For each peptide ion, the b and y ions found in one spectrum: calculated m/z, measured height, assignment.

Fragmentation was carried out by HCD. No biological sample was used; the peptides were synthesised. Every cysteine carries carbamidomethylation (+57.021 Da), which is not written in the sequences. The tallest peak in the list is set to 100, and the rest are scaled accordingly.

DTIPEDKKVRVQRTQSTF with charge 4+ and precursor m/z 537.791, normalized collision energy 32
BEGIN PEAKS
mz 166.086 h 3 assignment y1
mz 217.082 h 7 assignment b2
mz 493.291 h 2 assignment y12(3+)
mz 531.634 h 2 assignment y13(3+)
mz 574.648 h 1 assignment y14(3+)
mz 606.999 h 100 assignment y15(3+)
mz 611.339 h 1 assignment y10(2+)
mz 644.694 h 15 assignment y16(3+)
mz 675.386 h 3 assignment y11(2+)
mz 739.434 h 3 assignment y12(2+)
mz 796.947 h 8 assignment y13(2+)
mz 861.468 h 6 assignment y14(2+)
mz 909.995 h 5 assignment y15(2+)
END PEAKS

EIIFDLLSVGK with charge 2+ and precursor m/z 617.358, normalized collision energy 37
BEGIN PEAKS
mz 147.113 h 11 assignment y1
mz 204.134 h 63 assignment y2
mz 243.134 h 93 assignment b2
mz 303.203 h 48 assignment y3
mz 356.218 h 7 assignment b3
mz 390.235 h 100 assignment y4
mz 503.319 h 42 assignment y5
mz 616.403 h 42 assignment y6
mz 618.313 h 2 assignment b5
mz 731.430 h 64 assignment y7
mz 878.498 h 76 assignment y8
mz 991.582 h 26 assignment y9
END PEAKS

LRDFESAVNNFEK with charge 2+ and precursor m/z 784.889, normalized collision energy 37
BEGIN PEAKS
mz 147.113 h 46 assignment y1
mz 270.192 h 11 assignment b2
mz 276.155 h 30 assignment y2
mz 374.685 h 2 assignment b6(2+)
mz 385.219 h 16 assignment b3
mz 410.203 h 11 assignment b7(2+)
mz 423.224 h 26 assignment y3
mz 459.738 h 2 assignment b8(2+)
mz 516.759 h 7 assignment b9(2+)
mz 532.288 h 6 assignment b4
mz 537.267 h 13 assignment y4
mz 573.781 h 11 assignment b10(2+)
mz 647.315 h 6 assignment b11(2+)
mz 651.310 h 15 assignment y5
mz 661.330 h 34 assignment b5
mz 748.362 h 22 assignment b6
mz 750.378 h 6 assignment y6
mz 819.400 h 100 assignment b7
mz 821.415 h 3 assignment y7
mz 908.447 h 6 assignment y8
mz 918.468 h 75 assignment b8
mz 1032.511 h 76 assignment b9
mz 1037.490 h 2 assignment y9
mz 1146.554 h 75 assignment b10
mz 1293.622 h 11 assignment b11
mz 1422.665 h 11 assignment b12
END PEAKS

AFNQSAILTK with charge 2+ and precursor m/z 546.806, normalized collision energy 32
BEGIN PEAKS
mz 147.113 h 15 assignment y1
mz 219.113 h 42 assignment b2
mz 248.160 h 32 assignment y2
mz 333.156 h 9 assignment b3
mz 361.245 h 37 assignment y3
mz 380.732 h 2 assignment y7(2+)
mz 437.753 h 9 assignment y8(2+)
mz 461.214 h 2 assignment b4
mz 474.329 h 15 assignment y4
mz 511.287 h 5 assignment y9(2+)
mz 545.366 h 22 assignment y5
mz 548.246 h 3 assignment b5
mz 619.283 h 2 assignment b6
mz 632.398 h 69 assignment y6
mz 732.367 h 2 assignment b7
mz 760.456 h 34 assignment y7
mz 874.499 h 100 assignment y8
mz 1021.568 h 3 assignment y9
END PEAKS

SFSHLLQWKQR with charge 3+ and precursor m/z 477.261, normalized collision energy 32
BEGIN PEAKS
mz 175.119 h 20 assignment y1
mz 235.108 h 27 assignment b2
mz 303.178 h 42 assignment y2
mz 309.180 h 9 assignment y4(2+)
mz 373.209 h 4 assignment y5(2+)
mz 429.751 h 16 assignment y6(2+)
mz 431.272 h 49 assignment y3
mz 459.199 h 11 assignment b4
mz 486.293 h 36 assignment y7(2+)
mz 554.822 h 47 assignment y8(2+)
mz 572.283 h 22 assignment b5
mz 598.338 h 100 assignment y9(2+)
mz 617.352 h 67 assignment y4
mz 671.873 h 9 assignment y10(2+)
mz 685.367 h 16 assignment b6
mz 745.410 h 51 assignment y5
mz 813.425 h 7 assignment b7
mz 858.494 h 62 assignment y6
mz 971.578 h 60 assignment y7
END PEAKS